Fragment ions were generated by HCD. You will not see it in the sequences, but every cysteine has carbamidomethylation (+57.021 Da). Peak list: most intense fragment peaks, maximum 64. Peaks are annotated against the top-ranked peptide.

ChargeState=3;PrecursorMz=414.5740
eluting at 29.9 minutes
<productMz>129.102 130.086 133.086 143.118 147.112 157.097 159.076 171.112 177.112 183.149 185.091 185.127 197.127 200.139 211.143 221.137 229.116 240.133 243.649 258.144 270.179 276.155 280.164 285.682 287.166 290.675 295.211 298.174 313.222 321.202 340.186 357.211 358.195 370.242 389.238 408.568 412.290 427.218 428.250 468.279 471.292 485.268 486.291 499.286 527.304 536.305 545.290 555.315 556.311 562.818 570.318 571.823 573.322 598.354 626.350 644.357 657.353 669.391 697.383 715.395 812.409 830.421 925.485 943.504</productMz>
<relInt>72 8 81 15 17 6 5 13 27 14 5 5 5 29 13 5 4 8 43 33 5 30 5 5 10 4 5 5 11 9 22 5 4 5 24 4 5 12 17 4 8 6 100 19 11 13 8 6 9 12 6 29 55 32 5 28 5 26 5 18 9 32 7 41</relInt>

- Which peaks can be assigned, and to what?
  y1 +K = 147.112; y2 +E = 276.155; y3 +L = 389.238; y4 +P = 486.291; y4 2+ = 243.649; y5 +S = 573.322; y5 2+ = 287.166; y6 +A = 644.357; y7 +A = 715.395; y8 +D = 830.421; y9 +I = 943.504; y10 2+ +K = 536.305; y11 2+ +A = 571.823; b2 +VA = 171.112; b4 +KI = 412.290; b6 +DA = 598.354; b7 +A = 669.391; y1-H2O = 129.102; y1-NH3 = 130.086; y2-H2O = 258.144; y4-H2O = 468.279; y5-H2O = 555.315; y6-H2O = 626.350; y7-H2O = 697.383; y8-H2O = 812.409; y10-H2O 2+ = 527.304; y11-H2O 2+ = 562.818; b6-H2O 2+ = 290.675; a2 = 143.118; prec-H2O 3+ = 408.568; internal SP-CO = 157.097; internal AS = 159.076; internal PL-CO = 183.149; internal SP = 185.091; internal AK = 200.139; internal PL = 211.143; internal ID = 229.116; internal SPL-H2O = 280.164; internal SPL = 298.174; internal AKI = 313.222; internal PLE = 340.186; internal KID = 357.211; internal SPLE = 427.218; internal AKID = 428.250

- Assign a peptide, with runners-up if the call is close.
  1. VAKIDAASPLEK, probability 99%